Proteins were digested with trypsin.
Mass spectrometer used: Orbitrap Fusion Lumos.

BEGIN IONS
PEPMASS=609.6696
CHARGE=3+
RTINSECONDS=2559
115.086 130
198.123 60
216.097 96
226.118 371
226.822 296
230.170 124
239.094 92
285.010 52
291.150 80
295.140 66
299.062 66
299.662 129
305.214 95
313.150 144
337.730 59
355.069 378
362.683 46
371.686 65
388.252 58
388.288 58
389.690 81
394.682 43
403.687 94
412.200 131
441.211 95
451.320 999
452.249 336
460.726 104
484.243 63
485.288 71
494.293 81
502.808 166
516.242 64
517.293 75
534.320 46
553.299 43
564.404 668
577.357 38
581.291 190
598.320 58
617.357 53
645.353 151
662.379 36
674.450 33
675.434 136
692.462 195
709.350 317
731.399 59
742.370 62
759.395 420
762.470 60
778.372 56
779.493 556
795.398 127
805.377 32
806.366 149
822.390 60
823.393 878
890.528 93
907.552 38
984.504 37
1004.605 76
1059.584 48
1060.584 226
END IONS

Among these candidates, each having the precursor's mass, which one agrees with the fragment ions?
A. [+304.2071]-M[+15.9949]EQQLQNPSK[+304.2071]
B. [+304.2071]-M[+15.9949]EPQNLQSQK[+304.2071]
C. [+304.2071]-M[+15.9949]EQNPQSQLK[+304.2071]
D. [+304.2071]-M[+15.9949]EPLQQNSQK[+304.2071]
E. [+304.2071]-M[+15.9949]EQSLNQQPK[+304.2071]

Select C ([+304.2071]-M[+15.9949]EQNPQSQLK[+304.2071]). The number of matched b and y ions is 4 for A, 4 for B, 11 for C, 3 for D and 4 for E.

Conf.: 0.99
Explained peaks: int. PQ-CO = 198.123, int. QS = 216.097, int. PQ = 226.118, int. PQS-H2O = 295.140, cleaved tag = 305.214, int. PQS = 313.150, int. PQSQ = 441.211, y1 = 451.320, b1 = 452.249, y6-NH3^2 = 494.293, y6^2 = 502.808, b2-CH4SO = 517.293, a2 = 553.299, y2 = 564.404, b2 = 581.291, b3-CH4SO = 645.353, y3-H2O = 674.450, y3-NH3 = 675.434, y3 = 692.462, b3 = 709.350, b4-CH4SO = 759.395, y4-NH3 = 762.470, y4 = 779.493, a4 = 795.398, b4-H2O = 805.377, b4-NH3 = 806.366, b4 = 823.393, y5-NH3 = 890.528, y5 = 907.552, b6-CH4SO = 984.504, y6 = 1004.605